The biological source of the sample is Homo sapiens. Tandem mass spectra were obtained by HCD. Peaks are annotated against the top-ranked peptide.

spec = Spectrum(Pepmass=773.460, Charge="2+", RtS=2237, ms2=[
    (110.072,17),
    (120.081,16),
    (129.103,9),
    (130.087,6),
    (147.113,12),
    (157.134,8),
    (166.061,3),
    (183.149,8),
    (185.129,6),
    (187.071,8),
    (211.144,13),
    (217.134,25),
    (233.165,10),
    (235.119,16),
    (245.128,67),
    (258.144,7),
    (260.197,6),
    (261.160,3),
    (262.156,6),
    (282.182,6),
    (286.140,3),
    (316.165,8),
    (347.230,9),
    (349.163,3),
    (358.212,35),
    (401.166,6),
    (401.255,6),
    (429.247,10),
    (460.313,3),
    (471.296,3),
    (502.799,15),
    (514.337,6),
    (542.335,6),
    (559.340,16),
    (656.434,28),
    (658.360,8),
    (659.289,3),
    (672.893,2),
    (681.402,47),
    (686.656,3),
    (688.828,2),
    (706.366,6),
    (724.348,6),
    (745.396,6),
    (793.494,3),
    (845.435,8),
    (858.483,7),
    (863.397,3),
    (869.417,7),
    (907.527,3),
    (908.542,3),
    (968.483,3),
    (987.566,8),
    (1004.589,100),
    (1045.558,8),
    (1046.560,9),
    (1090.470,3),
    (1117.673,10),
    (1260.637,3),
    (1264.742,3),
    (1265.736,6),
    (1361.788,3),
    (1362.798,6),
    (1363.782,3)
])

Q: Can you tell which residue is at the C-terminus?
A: Lysine [K].

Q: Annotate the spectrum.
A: {"immonium H": 110.072, "immonium F": 120.081, "y1-H2O": 129.103, "y1-NH3": 130.087, "y1": 147.113, "a2": 157.134, "internal LP-CO": 183.149, "b2": 185.129, "internal LP": 211.144, "internal PF-CO": 217.134, "internal FL-CO": 233.165, "internal HP": 235.119, "internal PF": 245.128, "y2": 260.197, "internal FL": 261.160, "b3": 282.182, "internal APF": 316.165, "y3": 347.230, "internal PNH": 349.163, "internal PFL": 358.212, "a4": 401.255, "b4": 429.247, "y4": 460.313, "y9++": 502.799, "a5": 514.337, "b5": 542.335, "y10++": 559.340, "y6": 656.434, "y12-NH3++": 672.893, "y12++": 681.402, "internal PFLPNH": 706.366, "y7": 793.494, "y9-NH3": 987.566, "y9": 1004.589, "y10": 1117.673, "y11": 1264.742, "y12": 1361.788}

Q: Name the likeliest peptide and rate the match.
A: LAPFLPNHPVISLK (very high)

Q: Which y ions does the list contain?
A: y1, y2, y3, y4, y6, y7, y9, y10, y11 and y12.

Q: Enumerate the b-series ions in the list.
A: b2, b3, b4 and b5.